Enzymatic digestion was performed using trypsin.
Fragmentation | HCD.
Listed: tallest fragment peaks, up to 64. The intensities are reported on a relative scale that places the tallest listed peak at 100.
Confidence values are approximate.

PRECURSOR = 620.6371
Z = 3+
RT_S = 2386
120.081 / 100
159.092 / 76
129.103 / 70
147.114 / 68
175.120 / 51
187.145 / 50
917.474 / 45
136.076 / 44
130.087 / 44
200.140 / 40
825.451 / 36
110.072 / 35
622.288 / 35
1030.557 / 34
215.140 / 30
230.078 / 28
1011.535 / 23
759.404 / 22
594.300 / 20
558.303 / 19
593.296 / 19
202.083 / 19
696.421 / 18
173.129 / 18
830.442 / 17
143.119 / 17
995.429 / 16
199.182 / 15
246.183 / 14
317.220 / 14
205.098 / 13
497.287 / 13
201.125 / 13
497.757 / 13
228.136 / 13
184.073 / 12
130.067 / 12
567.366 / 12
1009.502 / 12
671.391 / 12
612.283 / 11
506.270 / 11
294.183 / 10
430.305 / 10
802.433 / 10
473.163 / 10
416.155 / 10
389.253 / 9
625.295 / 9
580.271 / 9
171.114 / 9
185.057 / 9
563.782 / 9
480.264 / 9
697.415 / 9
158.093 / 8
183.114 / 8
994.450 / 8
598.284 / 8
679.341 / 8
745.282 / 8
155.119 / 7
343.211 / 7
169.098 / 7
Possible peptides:
1. KNEPEPSFEMLTNPAR | 90%
PTMs: none
Chemical formula: C80H126N22O27S
Precursor error: +0.6 ppm
Measured neutral mass: 1858.889 Da
Annotation:
- y1, 175.120
- y3, 343.211
- y5, 558.303
- y6, 671.391
- y7, 802.433
- b5, 598.284
- y1-NH3, 158.093
- b5-H2O, 580.271
- F immonium, 120.081